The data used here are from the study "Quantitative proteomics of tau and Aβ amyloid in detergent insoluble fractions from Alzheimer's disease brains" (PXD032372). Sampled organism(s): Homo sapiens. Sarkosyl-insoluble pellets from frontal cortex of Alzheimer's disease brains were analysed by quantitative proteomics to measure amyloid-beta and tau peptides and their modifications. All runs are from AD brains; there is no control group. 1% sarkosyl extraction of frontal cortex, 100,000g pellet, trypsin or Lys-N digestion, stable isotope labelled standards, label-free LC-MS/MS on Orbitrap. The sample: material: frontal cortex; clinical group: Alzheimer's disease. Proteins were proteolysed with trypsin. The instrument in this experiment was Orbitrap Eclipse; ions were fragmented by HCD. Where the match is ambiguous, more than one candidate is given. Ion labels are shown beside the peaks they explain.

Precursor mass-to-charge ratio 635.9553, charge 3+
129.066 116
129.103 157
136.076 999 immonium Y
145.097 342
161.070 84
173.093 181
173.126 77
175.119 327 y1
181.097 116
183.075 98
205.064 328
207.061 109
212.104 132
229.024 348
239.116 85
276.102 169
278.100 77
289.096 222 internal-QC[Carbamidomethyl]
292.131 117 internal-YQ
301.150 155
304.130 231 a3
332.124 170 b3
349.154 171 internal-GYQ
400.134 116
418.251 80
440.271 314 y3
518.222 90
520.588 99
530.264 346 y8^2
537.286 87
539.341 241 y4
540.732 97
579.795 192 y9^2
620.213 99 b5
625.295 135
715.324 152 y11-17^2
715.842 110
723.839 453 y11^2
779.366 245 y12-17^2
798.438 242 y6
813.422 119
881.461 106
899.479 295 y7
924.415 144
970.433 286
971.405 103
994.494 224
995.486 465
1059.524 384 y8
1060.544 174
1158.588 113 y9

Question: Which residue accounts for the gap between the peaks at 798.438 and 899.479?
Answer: The step is 101.041; threonine (T) has residue mass 101.048 and matches it.

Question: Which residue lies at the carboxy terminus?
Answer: Arginine [R].

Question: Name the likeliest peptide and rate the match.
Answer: {"[Gln->pyro-Glu]-QGYQC[Carbamidomethyl]QVC[Carbamidomethyl]TC[Carbamidomethyl]VVHKR": "almost certain"}

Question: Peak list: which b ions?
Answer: b3 and b5.